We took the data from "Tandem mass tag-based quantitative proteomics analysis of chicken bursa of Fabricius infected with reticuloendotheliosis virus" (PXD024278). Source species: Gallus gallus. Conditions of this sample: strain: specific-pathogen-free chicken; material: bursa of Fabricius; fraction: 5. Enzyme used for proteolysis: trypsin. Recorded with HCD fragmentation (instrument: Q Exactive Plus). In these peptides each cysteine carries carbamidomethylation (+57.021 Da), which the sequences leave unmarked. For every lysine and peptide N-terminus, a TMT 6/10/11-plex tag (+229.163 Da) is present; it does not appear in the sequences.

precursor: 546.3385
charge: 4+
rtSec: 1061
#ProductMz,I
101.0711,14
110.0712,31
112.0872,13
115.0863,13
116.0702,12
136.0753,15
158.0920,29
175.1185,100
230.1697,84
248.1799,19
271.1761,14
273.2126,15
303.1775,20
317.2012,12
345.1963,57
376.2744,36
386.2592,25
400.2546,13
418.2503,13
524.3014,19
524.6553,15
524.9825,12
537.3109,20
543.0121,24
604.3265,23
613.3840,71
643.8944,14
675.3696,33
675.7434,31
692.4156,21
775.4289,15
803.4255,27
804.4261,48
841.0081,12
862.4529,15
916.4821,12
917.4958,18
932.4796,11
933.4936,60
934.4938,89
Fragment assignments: 175.12 = y1 | 303.18 = y2 | 643.89 = y9(2+) | 692.42 = y10(2+) | 613.38 = y12(3+) | 345.20 = b1 | 400.25 = b3(2+) | 543.01 = b8(3+) | 158.09 = y1-NH3 | 317.20 = a1 | 101.07 = immonium Q | 112.09 = immonium R-NH3 | 136.08 = immonium Y | 230.17 = tag ion
Suggested sequence: DPKPPYLKPVGQR (confident)
Mods: only the fixed ones
Chemical formula: C93[13C]12H171N22[15N]3O24
Calculated monoisotopic mass: 2181.3242 Da
Error: +0.3 ppm
Measured neutral mass: 2181.325 Da